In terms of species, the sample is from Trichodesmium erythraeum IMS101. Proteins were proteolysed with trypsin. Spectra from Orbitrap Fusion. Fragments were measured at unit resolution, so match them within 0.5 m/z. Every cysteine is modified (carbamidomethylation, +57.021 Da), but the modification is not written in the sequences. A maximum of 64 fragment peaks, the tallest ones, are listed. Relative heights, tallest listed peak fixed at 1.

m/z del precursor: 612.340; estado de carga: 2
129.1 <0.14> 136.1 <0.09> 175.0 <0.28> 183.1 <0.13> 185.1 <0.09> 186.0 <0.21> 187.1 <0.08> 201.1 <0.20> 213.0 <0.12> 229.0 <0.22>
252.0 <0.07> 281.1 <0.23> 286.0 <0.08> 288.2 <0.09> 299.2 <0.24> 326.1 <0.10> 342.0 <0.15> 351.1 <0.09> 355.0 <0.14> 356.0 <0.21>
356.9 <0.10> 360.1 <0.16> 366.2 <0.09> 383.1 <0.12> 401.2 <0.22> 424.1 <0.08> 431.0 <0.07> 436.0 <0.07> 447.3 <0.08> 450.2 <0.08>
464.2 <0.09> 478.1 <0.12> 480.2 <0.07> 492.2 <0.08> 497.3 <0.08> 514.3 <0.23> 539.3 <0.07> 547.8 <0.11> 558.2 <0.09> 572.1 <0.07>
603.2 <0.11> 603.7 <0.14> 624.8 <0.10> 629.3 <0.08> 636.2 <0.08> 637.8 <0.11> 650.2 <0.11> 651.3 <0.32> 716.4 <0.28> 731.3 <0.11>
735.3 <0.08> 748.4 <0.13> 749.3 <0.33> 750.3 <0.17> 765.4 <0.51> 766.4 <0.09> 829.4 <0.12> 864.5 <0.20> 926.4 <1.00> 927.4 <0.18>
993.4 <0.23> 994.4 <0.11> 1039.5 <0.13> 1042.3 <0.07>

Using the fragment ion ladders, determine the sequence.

Neutral precursor mass: 1222.665 Da, from m/z 612.340 at charge 2+.

Series: y; read from: C-terminus; start: water plus a proton (19.018):
y1 175.0: +156.0 = R
y2 288.2: +113.2 = L/I
y3 401.2: +113.0 = L/I
y4 514.3: +113.1 = L/I
y5 651.3: +137.0 = H
y6 765.4: +114.1 = N
y7 864.5: +99.1 = V
y8 993.4: +128.9 = E
From the end of the y ladder to the whole peptide (MH+): 230.3 = a gap, perhaps D + D, or E + T, or M + V

These steps get as far as [gap 230.3]EVNHLLLR, leaving the gaps open. Read L as L or I.

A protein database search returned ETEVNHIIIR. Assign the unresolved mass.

230.3 = ET (calculated 230.090)
Total: 1222.667 Da calculated, 1222.665 Da from the precursor.

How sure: 99%
Ion assignments:
  175.0 y1
  288.2 y2
  401.2 y3
  514.3 y4
  651.3 y5
  326.1 y5(2+)
  765.4 y6
  864.5 y7
  993.4 y8
  547.8 y9(2+)
  360.1 b3
  213.0 b2-H2O
  342.0 b3-H2O
  431.0 a4
  497.3 y4-NH3 or y8(2+)
  603.2 precursor-H2O(2+)
  766.4 y6 isotope
  994.4 y8 isotope